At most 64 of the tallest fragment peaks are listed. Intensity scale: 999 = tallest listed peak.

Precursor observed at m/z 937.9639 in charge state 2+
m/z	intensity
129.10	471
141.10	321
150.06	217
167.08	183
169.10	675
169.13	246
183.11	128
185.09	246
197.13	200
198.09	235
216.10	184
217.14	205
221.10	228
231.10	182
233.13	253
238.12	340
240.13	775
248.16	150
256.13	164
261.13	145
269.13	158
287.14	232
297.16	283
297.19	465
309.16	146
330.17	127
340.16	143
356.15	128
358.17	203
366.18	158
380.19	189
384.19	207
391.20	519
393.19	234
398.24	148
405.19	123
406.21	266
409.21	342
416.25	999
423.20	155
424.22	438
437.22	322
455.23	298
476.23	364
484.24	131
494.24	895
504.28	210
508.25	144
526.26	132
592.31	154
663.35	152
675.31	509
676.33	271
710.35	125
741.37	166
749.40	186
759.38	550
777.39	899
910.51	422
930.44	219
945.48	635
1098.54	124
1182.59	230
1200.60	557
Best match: TPSHAPSVPAPSAPAAGSAAM, probable
Modified residues: none
Calculated mass: 1873.8992 Da
Mass error: +7.5 ppm
Matched intensity: 47%
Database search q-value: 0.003
Protein match: Uncharacterized protein (NITMOv2_0954, A0A0K2G8V4)
Measured neutral mass: 1873.913 Da
Peptide ends: one end was not made by the enzyme
Peak assignments: 150.06 (y1+) | 221.10 (y2+) | 675.31 (y8+) | 930.44 (y11+) | 423.20 (b4+) | 494.24 (b5+) | 777.39 (b8+) | 945.48 (b10+) | 1200.60 (b13+) | 405.19 (b4-H2O+) | 476.23 (b5-H2O+) | 759.38 (b8-H2O+) | 1182.59 (b13-H2O+) | 198.09 (int AGS-H2O) | 216.10 (int AGS) | 238.12 (int APS-H2O) | 240.13 (int APA) | 256.13 (int APS) | 287.14 (int AAGS) | 297.16 (int PAAG) | 384.19 (int PAAGS) | 393.19 (int PSHA) | 424.22 (int PAPSA) | 455.23 (int PAAGSA)

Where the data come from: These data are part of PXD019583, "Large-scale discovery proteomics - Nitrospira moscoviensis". Species sampled: Nitrospira moscoviensis. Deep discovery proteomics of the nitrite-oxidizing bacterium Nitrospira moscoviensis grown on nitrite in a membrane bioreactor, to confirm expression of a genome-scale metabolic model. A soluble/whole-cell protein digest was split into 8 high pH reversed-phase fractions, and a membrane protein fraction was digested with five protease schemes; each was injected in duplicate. Experimental condition: strain: M-1; genome: NZ_CP011801.1; material: cells; medium: NOB mineral salts medium with nitrite; setting: membrane bioreactor, steady state; extract: membrane protein fraction (DDM solubilised). Digestion enzyme: chymotrypsin. Run on Q Exactive.